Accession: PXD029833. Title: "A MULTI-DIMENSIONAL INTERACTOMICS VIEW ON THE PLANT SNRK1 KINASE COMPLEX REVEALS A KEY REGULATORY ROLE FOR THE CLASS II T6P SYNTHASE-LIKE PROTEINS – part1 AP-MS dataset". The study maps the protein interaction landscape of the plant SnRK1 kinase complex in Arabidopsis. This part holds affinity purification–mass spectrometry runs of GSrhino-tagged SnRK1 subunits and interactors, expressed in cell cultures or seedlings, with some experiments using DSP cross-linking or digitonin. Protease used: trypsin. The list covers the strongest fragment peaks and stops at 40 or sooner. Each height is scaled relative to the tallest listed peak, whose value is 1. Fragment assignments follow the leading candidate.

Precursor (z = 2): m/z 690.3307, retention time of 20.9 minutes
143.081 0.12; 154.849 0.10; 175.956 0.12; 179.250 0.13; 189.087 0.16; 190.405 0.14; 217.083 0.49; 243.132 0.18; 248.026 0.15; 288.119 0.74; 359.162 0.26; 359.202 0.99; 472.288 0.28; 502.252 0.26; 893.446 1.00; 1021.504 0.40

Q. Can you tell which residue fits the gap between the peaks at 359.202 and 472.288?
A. A residue mass of 113.084, that of leucine or isoleucine (L/I), matches the observed gap of 113.086.

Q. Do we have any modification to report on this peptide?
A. No, nothing to report.

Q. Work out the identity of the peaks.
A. 143.081 -> internal-AA; 189.087 -> a2; 217.083 -> b2; 288.119 -> b3; 359.202 -> y3; 472.288 -> y4; 502.252 -> y9-H2O 2+; 893.446 -> y8; 1021.504 -> y9

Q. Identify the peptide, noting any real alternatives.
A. SEAAQSNGYLPSR
How sure: 0.99